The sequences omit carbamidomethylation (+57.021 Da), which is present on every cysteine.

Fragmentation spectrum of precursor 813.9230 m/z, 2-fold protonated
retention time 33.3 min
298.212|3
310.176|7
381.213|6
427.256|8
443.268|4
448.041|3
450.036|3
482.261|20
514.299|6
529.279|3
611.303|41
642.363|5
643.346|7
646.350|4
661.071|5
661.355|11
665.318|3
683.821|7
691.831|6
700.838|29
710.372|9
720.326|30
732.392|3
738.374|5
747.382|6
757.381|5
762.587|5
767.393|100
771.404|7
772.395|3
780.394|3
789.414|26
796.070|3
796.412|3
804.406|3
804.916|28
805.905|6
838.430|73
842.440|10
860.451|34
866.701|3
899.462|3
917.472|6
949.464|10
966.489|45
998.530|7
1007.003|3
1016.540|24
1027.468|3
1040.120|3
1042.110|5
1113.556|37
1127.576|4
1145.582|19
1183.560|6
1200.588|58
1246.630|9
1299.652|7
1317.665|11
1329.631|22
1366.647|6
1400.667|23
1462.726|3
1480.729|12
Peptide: LLAESFQAGVETAYK, probability 99%
Modified residues: none; Chemical formula: C74H115N17O24; Error: +0.8 ppm; Matched intensity: 85%; Backbone bonds with an ion: 14 of 14; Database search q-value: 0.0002; Precursor neutral mass: 1625.831 Da
Fragment annotation: 298.212: b3, 310.176: y2, 381.213: y3, 427.256: b4, 482.261: y4, 611.303: y5, 643.346: b6-H2O, 661.355: b6, 665.318: y12++, 691.831: y13-H2O++, 700.838: y13++, 710.372: y6, 757.381: y14++, 767.393: y7, 771.404: b7-H2O, 789.414: b7, 804.916: prec-H2O++, 838.430: y8, 842.440: b8-H2O, 860.451: b8, 899.462: b9-H2O, 917.472: b9, 949.464: y9-NH3, 966.489: y9, 998.530: b10-H2O, 1016.540: b10, 1113.556: y10, 1127.576: b11-H2O, 1145.582: b11, 1183.560: y11-NH3, 1200.588: y11, 1246.630: b12, 1299.652: b13-H2O, 1317.665: b13, 1329.631: y12, 1400.667: y13, 1462.726: b14-H2O, 1480.729: b14

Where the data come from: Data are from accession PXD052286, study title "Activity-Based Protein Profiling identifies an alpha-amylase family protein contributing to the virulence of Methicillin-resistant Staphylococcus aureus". In terms of species, the sample is from Staphylococcus aureus. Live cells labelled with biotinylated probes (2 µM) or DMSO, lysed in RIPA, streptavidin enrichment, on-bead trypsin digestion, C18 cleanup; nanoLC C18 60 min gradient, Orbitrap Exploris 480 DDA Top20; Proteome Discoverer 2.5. Recorded for this sample: strain: USA300 JE2; material: cells; medium: tryptic soy agar with 100 mM MgCl2; time: 24 h growth; extract: streptavidin enrichment of probe-labelled proteins. Peptides were produced with trypsin as the protease. MS2 fragmentation method: CID.